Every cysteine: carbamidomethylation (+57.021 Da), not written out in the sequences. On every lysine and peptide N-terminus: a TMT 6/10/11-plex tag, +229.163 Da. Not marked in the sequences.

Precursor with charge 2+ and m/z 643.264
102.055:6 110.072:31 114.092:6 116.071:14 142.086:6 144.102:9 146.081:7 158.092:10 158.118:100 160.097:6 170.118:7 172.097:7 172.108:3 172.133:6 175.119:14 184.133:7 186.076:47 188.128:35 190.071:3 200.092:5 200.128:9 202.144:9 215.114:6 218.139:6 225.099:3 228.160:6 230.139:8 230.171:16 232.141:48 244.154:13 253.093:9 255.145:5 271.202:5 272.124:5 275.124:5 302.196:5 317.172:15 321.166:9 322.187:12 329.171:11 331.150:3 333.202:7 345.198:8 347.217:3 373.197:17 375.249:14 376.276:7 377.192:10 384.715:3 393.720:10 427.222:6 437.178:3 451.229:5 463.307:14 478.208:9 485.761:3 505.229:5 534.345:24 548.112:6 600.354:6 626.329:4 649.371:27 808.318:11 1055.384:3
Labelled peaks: y1 (175.119), y2 (232.141), y4 (478.208), b1 (345.198), b2 (505.229), b5 (808.318), y1-NH3 (158.092), y2-NH3 (215.114), whole tag (230.171)
Peptide candidates:
1. DCMGDMDGR (probable)
Share of listed intensity explained: 17% | Backbone bonds with an ion: 5 of 8 | Protein: ADP-ribosylhydrolase ARH1 (Adprh, P54923) | Residues: 94-102 | Order taken from the database: M3-D5, M6-D7

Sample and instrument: This sample is of Mus musculus origin. Sample conditions: strain: C57BL/6 background; material: tibialis anterior muscle; health: mixed: healthy and Duchenne muscular dystrophy models; time: 80 weeks of age; multiplexed genotypes: wild type, mdx, mdx52 (3 mice each); fraction: IEF fraction 07. Peptides were generated by digestion with trypsin. Fragment spectra were generated by HCD and measured on Q Exactive.